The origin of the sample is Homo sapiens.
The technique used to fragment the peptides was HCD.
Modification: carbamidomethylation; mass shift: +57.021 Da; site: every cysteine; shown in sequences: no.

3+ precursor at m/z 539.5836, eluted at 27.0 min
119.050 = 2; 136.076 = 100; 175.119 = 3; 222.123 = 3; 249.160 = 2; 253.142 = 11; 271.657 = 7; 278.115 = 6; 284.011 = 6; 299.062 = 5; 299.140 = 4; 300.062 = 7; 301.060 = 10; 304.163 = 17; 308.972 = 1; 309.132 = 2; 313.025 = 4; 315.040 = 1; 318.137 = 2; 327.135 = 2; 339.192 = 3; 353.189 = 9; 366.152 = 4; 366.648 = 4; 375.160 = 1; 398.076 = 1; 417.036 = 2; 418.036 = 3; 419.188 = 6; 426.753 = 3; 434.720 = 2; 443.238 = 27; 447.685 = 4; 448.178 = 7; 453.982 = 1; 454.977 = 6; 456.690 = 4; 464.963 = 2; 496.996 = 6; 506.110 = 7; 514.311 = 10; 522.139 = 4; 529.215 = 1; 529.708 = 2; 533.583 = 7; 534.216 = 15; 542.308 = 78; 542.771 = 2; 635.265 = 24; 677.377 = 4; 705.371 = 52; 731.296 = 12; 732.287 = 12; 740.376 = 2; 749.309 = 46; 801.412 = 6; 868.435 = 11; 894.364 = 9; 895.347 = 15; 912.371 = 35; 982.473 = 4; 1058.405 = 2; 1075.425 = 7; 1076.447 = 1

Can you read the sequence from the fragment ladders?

Taking the precursor at m/z 539.5836 with its charge of 3+, we get a neutral mass of 1615.729 Da.

The y ladder begins at 19.018 (water plus a proton) and is read from the C-terminus:
y1 175.119: +156.101 = R
y2 304.163: +129.044 = E
y3 419.188: +115.025 = D
y4 534.216: +115.028 = D
y5 635.265: +101.049 = T
y6 749.309: +114.044 = N
y7 912.371: +163.062 = Y
Last y -> MH+ (whole peptide): 704.37 = a gap, not read here

b ladder as read from the N-terminus, with a proton (1.007) as the base:
b? 443.238: +442.231 = a gap, not read here
b? 542.308: +99.070 = V
b? 705.371: +163.063 = Y
b? 868.435: +163.064 = Y
b? 982.473: +114.038 = N

These singly charged ions give only part of the sequence: {442.231}VYYNTDDER.

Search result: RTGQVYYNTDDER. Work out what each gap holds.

442.231: RTGQ, 442.229 by calculation
Calculated mass 1615.723 Da; observed 1615.729 Da.

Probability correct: 99%
Annotation: immonium Y at 136.08 | y1 at 175.12 | b4++ at 222.12 | b5++ at 271.66 | internal YN at 278.12 | internal YY-CO at 299.14 | y2 at 304.16 | y5-H2O++ at 309.13 | y5++ at 318.14 | internal YY at 327.14 | b6++ at 353.19 | y6-H2O++ at 366.15 | y6-NH3++ at 366.65 | y6++ at 375.16 | y3 at 419.19 | b7++ at 434.72 | b4 at 443.24 | y7-H2O++ at 447.69 | y7-NH3++ at 448.18 | y7++ at 456.69 | a5 at 514.31 | y8-H2O++ at 529.22 | y8-NH3++ at 529.71 | p-H2O+++ at 533.58 | y4 at 534.22 | b5 at 542.31 | y5 at 635.27 | a6 at 677.38 | b6 at 705.37 | y6-H2O at 731.30 | y6-NH3 at 732.29 | y6 at 749.31 | b7 at 868.44 | y7-H2O at 894.36 | y7-NH3 at 895.35 | y7 at 912.37 | b8 at 982.47 | y8-NH3 at 1058.41